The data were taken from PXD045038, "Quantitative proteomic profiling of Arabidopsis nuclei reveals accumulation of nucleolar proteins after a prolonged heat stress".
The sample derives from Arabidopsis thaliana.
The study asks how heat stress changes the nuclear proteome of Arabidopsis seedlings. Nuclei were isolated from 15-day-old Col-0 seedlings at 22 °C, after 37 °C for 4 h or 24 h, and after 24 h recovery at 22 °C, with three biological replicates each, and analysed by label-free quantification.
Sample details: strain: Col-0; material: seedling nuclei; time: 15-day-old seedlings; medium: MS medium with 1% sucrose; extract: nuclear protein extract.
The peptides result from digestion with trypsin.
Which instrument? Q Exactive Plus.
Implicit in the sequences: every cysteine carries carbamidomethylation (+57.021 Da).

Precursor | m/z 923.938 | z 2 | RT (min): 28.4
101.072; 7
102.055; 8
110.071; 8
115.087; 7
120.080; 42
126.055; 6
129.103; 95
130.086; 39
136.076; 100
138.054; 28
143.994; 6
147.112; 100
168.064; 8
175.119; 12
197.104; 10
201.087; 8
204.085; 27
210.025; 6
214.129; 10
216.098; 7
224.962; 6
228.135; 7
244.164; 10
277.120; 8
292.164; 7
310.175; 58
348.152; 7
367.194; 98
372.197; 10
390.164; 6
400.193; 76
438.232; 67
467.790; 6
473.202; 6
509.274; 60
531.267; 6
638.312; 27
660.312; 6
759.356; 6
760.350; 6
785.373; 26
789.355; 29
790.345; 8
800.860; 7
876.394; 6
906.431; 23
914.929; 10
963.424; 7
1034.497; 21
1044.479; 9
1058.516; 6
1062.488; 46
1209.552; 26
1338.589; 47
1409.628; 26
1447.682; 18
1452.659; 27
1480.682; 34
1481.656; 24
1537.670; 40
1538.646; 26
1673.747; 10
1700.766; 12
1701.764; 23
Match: GRGEPYESSVFEAAGYK, 0.99
Modified residues: none; Elemental formula: C82H119N21O28; Calculated monoisotopic mass: 1845.8533 Da; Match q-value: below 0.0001; Neutral mass: 1845.861 Da
Explained peaks:
101.072; 7 (unassigned)
102.055; 8 (immonium E)
110.071; 8 (unassigned)
115.087; 7 (unassigned)
120.080; 42 (immonium F)
126.055; 6 (unassigned)
129.103; 95 (y1-18)
130.086; 39 (y1-17)
136.076; 100 (immonium Y)
138.054; 28 (unassigned)
143.994; 6 (unassigned)
147.112; 100 (y1)
168.064; 8 (unassigned)
175.119; 12 (unassigned)
197.104; 10 (b2-17)
201.087; 8 (int EA)
204.085; 27 (unassigned)
210.025; 6 (unassigned)
214.129; 10 (b2)
216.098; 7 (unassigned)
224.962; 6 (unassigned)
228.135; 7 (unassigned)
244.164; 10 (unassigned)
277.120; 8 (int FE)
292.164; 7 (y2-18)
310.175; 58 (y2)
348.152; 7 (int FEA)
367.194; 98 (y3)
372.197; 10 (a4)
390.164; 6 (int EPY)
400.193; 76 (b4)
438.232; 67 (y4)
467.790; 6 (unassigned)
473.202; 6 (b9-18^2)
509.274; 60 (y5)
531.267; 6 (unassigned)
638.312; 27 (y6)
660.312; 6 (b6)
759.356; 6 (unassigned)
760.350; 6 (b15-18^2)
785.373; 26 (y7)
789.355; 29 (b7)
790.345; 8 (unassigned)
800.860; 7 (unassigned)
876.394; 6 (b8)
906.431; 23 (unassigned)
914.929; 10 (precursor-18^2)
963.424; 7 (b9)
1034.497; 21 (unassigned)
1044.479; 9 (b10-18)
1058.516; 6 (y10)
1062.488; 46 (b10)
1209.552; 26 (b11)
1338.589; 47 (b12)
1409.628; 26 (b13)
1447.682; 18 (y13)
1452.659; 27 (unassigned)
1480.682; 34 (b14)
1481.656; 24 (unassigned)
1537.670; 40 (b15)
1538.646; 26 (unassigned)
1673.747; 10 (unassigned)
1700.766; 12 (b16)
1701.764; 23 (b16+i)